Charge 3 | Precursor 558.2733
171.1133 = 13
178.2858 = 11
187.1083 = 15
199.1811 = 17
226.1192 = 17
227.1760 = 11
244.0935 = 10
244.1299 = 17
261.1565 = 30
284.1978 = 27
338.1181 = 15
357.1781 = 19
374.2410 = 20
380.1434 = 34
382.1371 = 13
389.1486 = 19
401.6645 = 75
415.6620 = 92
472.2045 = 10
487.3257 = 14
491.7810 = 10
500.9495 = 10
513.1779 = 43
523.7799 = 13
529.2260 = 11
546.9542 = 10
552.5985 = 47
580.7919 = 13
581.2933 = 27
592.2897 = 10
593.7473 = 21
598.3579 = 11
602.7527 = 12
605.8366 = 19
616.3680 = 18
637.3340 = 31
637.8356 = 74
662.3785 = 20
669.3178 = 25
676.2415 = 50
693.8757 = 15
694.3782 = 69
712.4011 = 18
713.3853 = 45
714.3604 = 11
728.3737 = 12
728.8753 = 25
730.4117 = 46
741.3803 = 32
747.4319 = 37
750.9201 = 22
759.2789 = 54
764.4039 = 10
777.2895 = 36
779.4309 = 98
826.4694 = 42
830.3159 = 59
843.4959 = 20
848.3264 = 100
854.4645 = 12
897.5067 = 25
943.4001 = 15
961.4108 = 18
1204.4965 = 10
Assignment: no confident match
Precursor neutral mass: 1671.798 Da

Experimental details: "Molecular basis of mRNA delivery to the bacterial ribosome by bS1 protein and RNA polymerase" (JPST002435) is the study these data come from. In terms of species, the sample is from Escherichia coli. Experimental condition: fraction: peptide SEC fraction 10. Cleavage enzyme: trypsin. Instrument used: Orbitrap Fusion Lumos. Fragmentation used: HCD.